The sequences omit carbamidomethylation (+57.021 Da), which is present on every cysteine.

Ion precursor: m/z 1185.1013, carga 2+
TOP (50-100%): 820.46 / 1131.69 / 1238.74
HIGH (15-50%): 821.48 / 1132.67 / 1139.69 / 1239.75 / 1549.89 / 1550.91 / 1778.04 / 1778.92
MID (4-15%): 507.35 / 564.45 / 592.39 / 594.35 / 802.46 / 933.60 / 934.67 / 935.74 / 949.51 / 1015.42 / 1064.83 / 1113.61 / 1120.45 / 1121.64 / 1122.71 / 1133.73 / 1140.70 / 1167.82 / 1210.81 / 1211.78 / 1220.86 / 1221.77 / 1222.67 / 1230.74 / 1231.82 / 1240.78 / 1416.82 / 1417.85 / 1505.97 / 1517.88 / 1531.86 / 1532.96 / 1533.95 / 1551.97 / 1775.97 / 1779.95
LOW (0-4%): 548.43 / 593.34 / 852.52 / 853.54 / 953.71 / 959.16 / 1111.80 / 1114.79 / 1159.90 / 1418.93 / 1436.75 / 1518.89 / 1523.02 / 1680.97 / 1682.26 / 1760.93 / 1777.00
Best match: LQVNHPYTWVPTLPESCLSK (confidence 99%)
Formula: C108H165N27O31S
Calculated mass: 2368.1886 Da
Error: -0.2 ppm
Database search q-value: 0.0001
Source protein: RESC1/2 CYTH-like domain-containing protein (Tb07.22O10.680, Q57XL7)
Protein positions: 253-272
Measured neutral mass: 2368.188 Da
Fragment annotation: y4 507.35, a5 564.45, b5 592.39, b5 isotope 593.34, y5 594.35, y7-18 802.46, y7 820.46, y7 isotope 821.48, b7 852.52, y8 933.60, y8 isotope 934.67, b8 953.71, y18^2 1064.83, a9 1111.80, y10-18 1113.61, y10-18 isotope 1114.79, b9-18 1121.64, y10 1131.69, y10 isotope 1132.67, b9 1139.69, b9 isotope 1140.70, a10 1210.81, b10-18 1220.86, b10-17 1221.77, b10-17 isotope 1222.67, y11 1230.74, y11 isotope 1231.82, b10 1238.74, b10 isotope 1239.75, y12 1416.82, y12 isotope 1417.85, b12 1436.75, y13 1517.88, y13 isotope 1518.89, b13-18 1531.86, b13-17 1532.96, b13-17 isotope 1533.95, b13 1549.89, y14 1680.97, y15-17 1760.93, b15 1775.97, b15 isotope 1777.00, y15 1778.04, y15 isotope 1778.92

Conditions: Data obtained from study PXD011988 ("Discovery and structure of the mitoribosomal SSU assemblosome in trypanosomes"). Sample from Trypanosoma brucei brucei TREU927. Affinity-purified small subunit assembly intermediate of the Trypanosoma brucei mitochondrial ribosome was analysed by LC-MS/MS to inventory mitoribosomal proteins and maturation factors. The inventory supported a cryo-EM structure. No comparison groups are designed. Sample details: strain: TREU927; material: affinity-purified mitoribosomal small subunit assembly intermediate. Cleavage enzyme: trypsin. The spectra were recorded on LTQ Orbitrap Elite. MS2 resolution: low (0.5 m/z tolerance).